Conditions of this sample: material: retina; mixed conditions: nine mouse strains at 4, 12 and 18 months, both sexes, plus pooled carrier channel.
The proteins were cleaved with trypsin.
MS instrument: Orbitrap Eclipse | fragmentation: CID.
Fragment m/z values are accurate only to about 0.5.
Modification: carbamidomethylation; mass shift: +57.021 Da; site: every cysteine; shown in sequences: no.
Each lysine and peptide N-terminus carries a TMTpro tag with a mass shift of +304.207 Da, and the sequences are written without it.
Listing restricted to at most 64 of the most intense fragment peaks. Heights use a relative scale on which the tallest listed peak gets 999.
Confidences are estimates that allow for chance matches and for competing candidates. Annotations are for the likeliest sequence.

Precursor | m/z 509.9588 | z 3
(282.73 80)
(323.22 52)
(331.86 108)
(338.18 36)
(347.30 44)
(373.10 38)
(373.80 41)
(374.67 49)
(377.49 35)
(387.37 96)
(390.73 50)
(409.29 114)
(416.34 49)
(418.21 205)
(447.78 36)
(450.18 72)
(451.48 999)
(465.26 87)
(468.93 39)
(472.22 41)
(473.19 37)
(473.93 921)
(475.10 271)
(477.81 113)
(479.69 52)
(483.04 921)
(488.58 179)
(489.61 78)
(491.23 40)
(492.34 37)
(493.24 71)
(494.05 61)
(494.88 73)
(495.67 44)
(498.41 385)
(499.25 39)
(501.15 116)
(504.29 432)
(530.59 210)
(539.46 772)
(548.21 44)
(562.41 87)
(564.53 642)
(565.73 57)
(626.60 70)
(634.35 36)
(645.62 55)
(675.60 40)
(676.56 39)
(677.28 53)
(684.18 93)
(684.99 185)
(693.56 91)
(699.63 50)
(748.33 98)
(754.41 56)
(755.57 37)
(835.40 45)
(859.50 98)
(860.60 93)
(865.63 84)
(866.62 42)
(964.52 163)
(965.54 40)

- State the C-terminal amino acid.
  K, lysine.

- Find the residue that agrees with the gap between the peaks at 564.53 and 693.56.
  The residue mass of glutamate (E) is 129.04, which matches the gap of 129.03.

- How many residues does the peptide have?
  Number of residues: 9.

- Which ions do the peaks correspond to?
  y1 451.48 | b7-H2O^2 473.93 | b7^2 483.04 | b8^2 539.46 | y2 564.53 | precursor-H2O^3 504.29 | b8-H2O^2 530.59 | b6^2 418.21 | b7 964.52 | b6-H2O^2 409.29 | y3 693.56 | y2 isotope 565.73 | y3-H2O 675.60 | b7 isotope 965.54 | b4 634.35

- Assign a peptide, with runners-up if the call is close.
  GASNNSEIK
Confidence: secure

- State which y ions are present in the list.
  y1, y2 and y3.